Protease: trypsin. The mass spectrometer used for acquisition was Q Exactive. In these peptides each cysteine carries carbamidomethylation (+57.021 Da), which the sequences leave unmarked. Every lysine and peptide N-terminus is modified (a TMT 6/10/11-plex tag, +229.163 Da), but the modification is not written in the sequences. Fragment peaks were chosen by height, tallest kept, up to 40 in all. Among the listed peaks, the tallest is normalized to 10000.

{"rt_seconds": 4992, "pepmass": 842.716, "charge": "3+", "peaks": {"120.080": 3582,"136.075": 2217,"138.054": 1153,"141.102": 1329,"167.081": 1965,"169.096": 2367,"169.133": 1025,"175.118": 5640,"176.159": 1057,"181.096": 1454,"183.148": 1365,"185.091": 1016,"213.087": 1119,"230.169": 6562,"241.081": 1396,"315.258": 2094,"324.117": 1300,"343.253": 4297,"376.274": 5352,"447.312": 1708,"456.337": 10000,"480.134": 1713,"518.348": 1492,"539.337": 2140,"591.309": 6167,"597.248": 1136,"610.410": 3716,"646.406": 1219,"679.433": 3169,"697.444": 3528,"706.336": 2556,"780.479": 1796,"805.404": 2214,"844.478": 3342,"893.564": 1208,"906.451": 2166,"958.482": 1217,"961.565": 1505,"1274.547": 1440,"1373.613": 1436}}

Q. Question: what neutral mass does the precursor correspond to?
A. Taking the proton mass 1.00728 off the m/z and then multiplying by 3 gives 2525.126 Da.

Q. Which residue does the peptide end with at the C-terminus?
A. That is arginine (R).

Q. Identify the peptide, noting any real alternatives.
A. ILPGSM[Oxidation]IVS[Phospho]S[Phospho]DDTVDSTIDR (prob. 95%)

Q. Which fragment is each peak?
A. 175.118 = y1+; 591.309 = y5+; 706.336 = y6+; 805.404 = y7+; 906.451 = y8+; 343.253 = b1+; 456.337 = b2+; 610.410 = b4+; 697.444 = b5+; 844.478 = b6+; 679.433 = b5-H2O+; 780.479 = b6-CH4SO+; 893.564 = b7-CH4SO+; 315.258 = a1+; 230.169 = cleaved tag

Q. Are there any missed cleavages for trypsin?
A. No missed sites.

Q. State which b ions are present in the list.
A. b1, b2, b4, b5 and b6.